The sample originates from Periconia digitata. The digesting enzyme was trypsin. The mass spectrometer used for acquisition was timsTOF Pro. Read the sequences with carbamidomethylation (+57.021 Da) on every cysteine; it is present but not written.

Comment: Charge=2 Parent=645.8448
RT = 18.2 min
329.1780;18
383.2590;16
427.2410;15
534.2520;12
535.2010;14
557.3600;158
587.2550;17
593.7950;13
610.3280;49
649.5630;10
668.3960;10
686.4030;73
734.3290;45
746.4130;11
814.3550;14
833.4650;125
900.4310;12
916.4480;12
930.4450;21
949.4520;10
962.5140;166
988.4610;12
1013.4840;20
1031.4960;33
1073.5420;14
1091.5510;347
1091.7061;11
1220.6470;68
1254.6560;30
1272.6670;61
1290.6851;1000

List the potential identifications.
1. AKEEFEPVTLK (0.99)

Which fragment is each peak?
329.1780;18 b3
383.2590;16 ?
427.2410;15 ?
534.2520;12 int(KEEF)
535.2010;14 int(EEFE)
557.3600;158 y5
587.2550;17 ?
593.7950;13 ?
610.3280;49 y10++
649.5630;10 ?
668.3960;10 y6-H2O
686.4030;73 y6
734.3290;45 b6
746.4130;11 ?
814.3550;14 b7-NH3
833.4650;125 y7
900.4310;12 ?
916.4480;12 ?
930.4450;21 b8
949.4520;10 ?
962.5140;166 y8
988.4610;12 ?
1013.4840;20 b9-H2O
1031.4960;33 b9
1073.5420;14 y9-H2O
1091.5510;347 y9
1091.7061;11 ?
1220.6470;68 ?
1254.6560;30 ?
1272.6670;61 ?
1290.6851;1000 precursor